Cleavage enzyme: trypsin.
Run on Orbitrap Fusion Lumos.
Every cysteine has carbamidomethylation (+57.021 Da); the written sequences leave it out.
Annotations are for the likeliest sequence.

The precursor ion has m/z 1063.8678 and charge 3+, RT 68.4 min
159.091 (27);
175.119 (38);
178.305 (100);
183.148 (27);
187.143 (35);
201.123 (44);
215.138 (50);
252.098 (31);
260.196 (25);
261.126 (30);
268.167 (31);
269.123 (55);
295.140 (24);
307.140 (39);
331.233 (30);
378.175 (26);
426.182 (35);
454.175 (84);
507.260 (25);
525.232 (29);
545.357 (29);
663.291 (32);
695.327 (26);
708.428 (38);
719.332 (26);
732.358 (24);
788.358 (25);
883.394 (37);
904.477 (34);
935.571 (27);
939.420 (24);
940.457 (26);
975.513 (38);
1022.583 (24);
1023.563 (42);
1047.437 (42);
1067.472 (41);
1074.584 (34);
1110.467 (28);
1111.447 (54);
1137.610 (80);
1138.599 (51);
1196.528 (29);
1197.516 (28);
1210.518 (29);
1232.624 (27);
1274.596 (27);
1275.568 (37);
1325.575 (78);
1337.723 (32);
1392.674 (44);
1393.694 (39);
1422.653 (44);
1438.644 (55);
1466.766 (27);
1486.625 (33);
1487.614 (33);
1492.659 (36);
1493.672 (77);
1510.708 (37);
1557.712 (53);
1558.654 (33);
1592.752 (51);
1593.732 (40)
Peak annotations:
260.196 y2
331.233 y3
708.428 y6
1022.583 y10
1137.610 y11
1337.723 y13
1466.766 y14
939.420 b8
1067.472 b9
1196.528 b10
663.291 b11++
1438.644 b12
525.232 b9-H2O++
1492.659 b13-NH3
Top hit: LADLMEEHQEELATIESLDSGAVYTLALK - 99%
PTMs: none
Molecular formula: C139H225N33O50S
Calculated monoisotopic mass: 3188.5799 Da
Measured neutral mass: 3188.582 Da